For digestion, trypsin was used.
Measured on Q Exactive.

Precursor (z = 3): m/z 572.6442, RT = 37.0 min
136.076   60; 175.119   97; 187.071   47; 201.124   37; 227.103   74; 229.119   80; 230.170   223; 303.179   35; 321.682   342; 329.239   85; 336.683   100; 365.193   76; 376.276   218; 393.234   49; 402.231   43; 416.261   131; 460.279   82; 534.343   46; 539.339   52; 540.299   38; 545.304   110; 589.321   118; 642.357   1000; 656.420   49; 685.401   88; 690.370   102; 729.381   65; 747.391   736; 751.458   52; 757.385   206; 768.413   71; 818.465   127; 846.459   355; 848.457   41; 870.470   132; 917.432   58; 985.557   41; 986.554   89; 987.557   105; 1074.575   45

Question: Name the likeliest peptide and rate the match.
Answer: [TMT6plex]-VMETGVIDPEIQR 0.99

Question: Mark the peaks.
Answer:
| m/z | ion |
|---|---|
| 175.119 | y1 |
| 201.124 | internal ID-CO |
| 227.103 | internal PE |
| 229.119 | internal ID |
| 230.170 | cleaved tag |
| 303.179 | y2 |
| 321.682 | y5++ |
| 329.239 | b1 |
| 416.261 | y3 |
| 460.279 | b2 |
| 545.304 | y4 |
| 589.321 | b3 |
| 642.357 | y5 |
| 690.370 | b4 |
| 729.381 | b5-H2O |
| 747.391 | b5 |
| 757.385 | y6 |
| 818.465 | a6 |
| 846.459 | b6 |
| 870.470 | y7 |
| 1074.575 | b8 |

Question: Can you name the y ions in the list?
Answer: y1, y2, y3, y4, y5, y6 and y7.

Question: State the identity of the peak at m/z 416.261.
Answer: Assignment for m/z 416.261: y3, i.e. the last 3 residues (IQR), charge 1+.